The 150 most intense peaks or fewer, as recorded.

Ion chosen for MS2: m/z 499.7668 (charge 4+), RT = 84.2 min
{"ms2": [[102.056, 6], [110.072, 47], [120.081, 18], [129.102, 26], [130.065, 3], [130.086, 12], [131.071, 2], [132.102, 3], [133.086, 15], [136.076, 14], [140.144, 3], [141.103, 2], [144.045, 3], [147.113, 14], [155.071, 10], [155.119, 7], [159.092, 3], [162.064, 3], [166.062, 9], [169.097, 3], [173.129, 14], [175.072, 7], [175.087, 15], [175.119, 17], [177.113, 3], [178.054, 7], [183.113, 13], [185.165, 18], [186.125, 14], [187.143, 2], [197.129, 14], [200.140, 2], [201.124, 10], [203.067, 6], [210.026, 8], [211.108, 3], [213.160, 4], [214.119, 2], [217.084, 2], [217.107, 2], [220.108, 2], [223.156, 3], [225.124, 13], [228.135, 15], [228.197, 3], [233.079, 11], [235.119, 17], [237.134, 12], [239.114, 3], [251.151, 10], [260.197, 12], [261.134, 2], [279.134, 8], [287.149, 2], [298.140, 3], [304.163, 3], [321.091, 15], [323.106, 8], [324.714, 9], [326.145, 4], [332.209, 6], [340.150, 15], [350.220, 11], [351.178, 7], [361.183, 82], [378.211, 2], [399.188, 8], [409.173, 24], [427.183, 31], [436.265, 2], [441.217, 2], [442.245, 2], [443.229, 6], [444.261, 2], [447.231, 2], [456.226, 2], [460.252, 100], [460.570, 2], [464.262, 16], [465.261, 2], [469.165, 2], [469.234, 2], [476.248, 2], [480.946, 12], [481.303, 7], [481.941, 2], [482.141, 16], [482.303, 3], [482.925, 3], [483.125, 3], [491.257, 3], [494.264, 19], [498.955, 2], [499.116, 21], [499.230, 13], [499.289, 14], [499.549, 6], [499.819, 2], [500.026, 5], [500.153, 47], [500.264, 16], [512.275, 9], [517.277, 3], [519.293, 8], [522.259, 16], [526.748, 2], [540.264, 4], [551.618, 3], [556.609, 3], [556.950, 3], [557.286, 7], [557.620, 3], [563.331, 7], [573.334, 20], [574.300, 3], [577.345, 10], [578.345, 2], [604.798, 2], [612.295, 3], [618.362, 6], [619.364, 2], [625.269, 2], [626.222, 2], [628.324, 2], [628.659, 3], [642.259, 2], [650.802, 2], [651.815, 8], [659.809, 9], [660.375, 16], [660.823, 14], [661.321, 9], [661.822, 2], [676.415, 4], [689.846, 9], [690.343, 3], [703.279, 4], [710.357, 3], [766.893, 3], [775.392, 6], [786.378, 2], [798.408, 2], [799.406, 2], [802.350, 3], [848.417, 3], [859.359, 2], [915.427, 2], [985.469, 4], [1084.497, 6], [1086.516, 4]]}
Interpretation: LNVHLVPHTHDDVGW(ox)LK, probability 75%
What each peak is: 110.072 is H immonium | 129.102 is y1-H2O | 130.086 is y1-NH3 | 147.113 is y1 | 159.092 is W immonium | 200.140 is a2 | 211.108 is b2-NH3 | 228.135 is b2 | 260.197 is y2 | 436.265 is a4 | 444.261 is y3-H2O | 447.231 is b4-NH3 | 464.262 is b4 | 465.261 is b4 isotope | 519.293 is y4 | 557.286 is y14+++ | 557.620 is y14+++ isotope | 577.345 is b5 | 578.345 is b5 isotope | 612.295 is y10++ | 618.362 is y5 | 619.364 is y5 isotope | 628.324 is y16+++ | 628.659 is y16+++ isotope | 651.815 is y11-H2O++ | 660.823 is y11++ | 661.321 is y11++ isotope | 661.822 is y11++ 2nd isotope | 676.415 is b6 | 689.846 is b12++ | 690.343 is b12++ isotope | 710.357 is y12++ | 766.893 is y13++ | 848.417 is y7 | 985.469 is y8 | 1086.516 is y9

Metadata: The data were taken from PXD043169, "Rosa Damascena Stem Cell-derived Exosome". Organism(s): Rosa x damascena. Conditions of this sample: material: stem cell-derived exosome; extract: SDS-PAGE in-gel tryptic digest. Proteins were cut into peptides with trypsin. Data were collected on Q Exactive.